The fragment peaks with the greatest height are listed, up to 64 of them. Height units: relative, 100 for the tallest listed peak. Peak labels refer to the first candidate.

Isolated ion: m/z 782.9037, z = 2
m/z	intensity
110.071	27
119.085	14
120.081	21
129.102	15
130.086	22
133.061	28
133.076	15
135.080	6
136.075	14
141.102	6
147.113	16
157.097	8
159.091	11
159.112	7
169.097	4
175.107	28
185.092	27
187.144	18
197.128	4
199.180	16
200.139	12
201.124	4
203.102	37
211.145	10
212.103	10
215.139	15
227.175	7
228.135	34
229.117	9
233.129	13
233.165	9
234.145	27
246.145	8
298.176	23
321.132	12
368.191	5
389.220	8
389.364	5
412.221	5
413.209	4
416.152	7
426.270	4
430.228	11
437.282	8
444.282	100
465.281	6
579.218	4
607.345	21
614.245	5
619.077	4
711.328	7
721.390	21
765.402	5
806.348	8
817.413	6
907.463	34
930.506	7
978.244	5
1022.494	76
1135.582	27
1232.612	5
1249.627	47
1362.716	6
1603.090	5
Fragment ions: y1-H2O 129.102; y1-NH3 130.086; Imm-Y 136.075; y1 147.113; Imm-W 159.091; a2 175.107; b2-H2O 185.092; int TI-CO 187.144; int TI-H2O 197.128; int IN-CO 200.139; int LS 201.124; b2 203.102; int PL 211.145; int TI 215.139; int IN 228.135; int ID 229.117; y2 234.145; b3-H2O 298.176; b4-H2O 412.221; b4-NH3 413.209; y4-H2O 426.270; b4 430.228; y4 444.282; int DWNY 579.218; y5 607.345; y6 721.390; y7 907.463; y8 1022.494; y9 1135.582; y10 1249.627; y11 1362.716
Candidates, best first: {"TTINIDWNYPLSK": 0.99}
Theoretical neutral mass: 1563.7933 Da
Matched intensity: 69%
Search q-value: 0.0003
Observed mass: 1563.793 Da
Order taken from the database: P10-L11

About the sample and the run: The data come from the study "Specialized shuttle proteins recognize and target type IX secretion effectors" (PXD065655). Material from Flavobacterium johnsoniae was analysed. Experimental condition: strain: CJ1827 (streptomycin-resistant derivative of ATCC 17061); material: cell lysate; medium: Casitone Yeast Extract (CYE); extract: anti-GFP co-immunoprecipitation after DSSO cross-linking. The digest was prepared with trypsin. Run on Q Exactive Plus. Fragments with a clear isotope pattern were recalculated as singly charged ions.